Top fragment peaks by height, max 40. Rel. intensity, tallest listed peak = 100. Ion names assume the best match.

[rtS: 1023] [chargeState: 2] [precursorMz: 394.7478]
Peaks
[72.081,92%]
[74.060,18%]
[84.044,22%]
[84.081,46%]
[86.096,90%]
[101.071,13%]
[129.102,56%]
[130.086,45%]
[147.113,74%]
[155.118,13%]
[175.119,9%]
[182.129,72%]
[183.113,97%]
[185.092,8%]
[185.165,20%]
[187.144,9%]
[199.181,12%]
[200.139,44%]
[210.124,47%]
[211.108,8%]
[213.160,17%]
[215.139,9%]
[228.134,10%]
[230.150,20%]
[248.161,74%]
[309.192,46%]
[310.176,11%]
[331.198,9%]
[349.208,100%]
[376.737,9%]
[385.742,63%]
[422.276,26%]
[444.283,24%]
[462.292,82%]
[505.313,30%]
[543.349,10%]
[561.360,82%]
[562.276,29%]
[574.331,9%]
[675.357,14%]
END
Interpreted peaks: y1 +K at 147.113, y2 +T at 248.161, y3 +T at 349.208, y4 +L at 462.292, y5 +V at 561.360, b2 +QV at 228.134, y1-18 at 129.102, y1-17 at 130.086, y2-18 at 230.150, y3-18 at 331.198, y4-18 at 444.283, y5-18 at 543.349, b2-18 at 210.124, b2-17 at 211.108, b3-18 at 309.192, b3-17 at 310.176, b4-18 at 422.276, a1 at 101.071, a2 at 200.139, precursor-18(2+) at 385.742, int VL-28 at 185.165, int LT-28 at 187.144, int VL at 213.160, int LT at 215.139, immonium V at 72.081, immonium T at 74.060, immonium Q-17 at 84.044, immonium K-17 at 84.081, immonium L/I at 86.096
Peptide: QVVLTTK
Match probability: 0.99
Close rivals: -
Formula: C35H65N9O11
Precursor mass error: +0.9 ppm
Matched intensity: 79%
Bond coverage: 5 of 6
Organism: Toxoplasma gondii
Order not fixed by the main ion series: Q1-V2

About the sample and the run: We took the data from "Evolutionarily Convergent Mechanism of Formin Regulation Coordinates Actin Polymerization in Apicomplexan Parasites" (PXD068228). Species sampled: Toxoplasma gondii ME49. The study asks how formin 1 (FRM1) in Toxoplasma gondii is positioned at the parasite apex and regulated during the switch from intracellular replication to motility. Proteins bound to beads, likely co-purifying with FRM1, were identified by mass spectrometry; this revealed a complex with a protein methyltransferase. Experimental condition: strain: ME49; extract: in-gel tryptic digest. Digestion protease: trypsin. Tandem mass spectra were obtained on Orbitrap Eclipse.